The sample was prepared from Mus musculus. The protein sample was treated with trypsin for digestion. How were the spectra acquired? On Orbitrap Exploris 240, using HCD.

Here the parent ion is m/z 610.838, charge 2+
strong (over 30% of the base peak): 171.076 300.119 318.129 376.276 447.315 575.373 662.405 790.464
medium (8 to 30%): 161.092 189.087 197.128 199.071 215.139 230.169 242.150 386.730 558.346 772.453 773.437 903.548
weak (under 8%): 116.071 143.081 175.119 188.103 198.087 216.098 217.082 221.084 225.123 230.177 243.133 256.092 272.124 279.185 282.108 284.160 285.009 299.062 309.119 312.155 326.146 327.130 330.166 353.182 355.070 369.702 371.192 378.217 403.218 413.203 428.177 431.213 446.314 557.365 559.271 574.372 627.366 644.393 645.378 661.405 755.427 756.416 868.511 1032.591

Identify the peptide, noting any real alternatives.
TSEIQSQAK[TMT6plex]
Estimated confidence: 99%

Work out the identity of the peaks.
376.276 → y1
447.315 → y2
575.373 → y3
662.405 → y4
790.464 → y5
903.548 → y6
1032.591 → y7
189.087 → b2
318.129 → b3
431.213 → b4
559.271 → b5
557.365 → y3-H2O
558.346 → y3-NH3
644.393 → y4-H2O
645.378 → y4-NH3
772.453 → y5-H2O
773.437 → y5-NH3
386.730 → y5-H2O++
171.076 → b2-H2O
300.119 → b3-H2O
413.203 → b4-H2O
161.092 → a2
403.218 → a4
188.103 → int(QS-CO)
198.087 → int(QS-H2O)
199.071 → int(SE-H2O)
215.139 → int(EI-CO)
216.098 → int(QS)
217.082 → int(SE)
225.123 → int(EI-H2O)
242.150 → int(IQ)
243.133 → int(EI)
312.155 → int(SEI-H2O)
330.166 → int(SEI)
353.182 → int(EIQ-H2O)
371.192 → int(EIQ)
230.169 → tag ion

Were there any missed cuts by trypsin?
Zero missed sites.

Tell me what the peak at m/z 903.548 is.
Identity of m/z 903.548: y6 - the last 6 residues (IQSQAK), charge 1+.

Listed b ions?
b2, b3, b4 and b5.

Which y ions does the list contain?
y1, y2, y3, y4, y5, y6 and y7.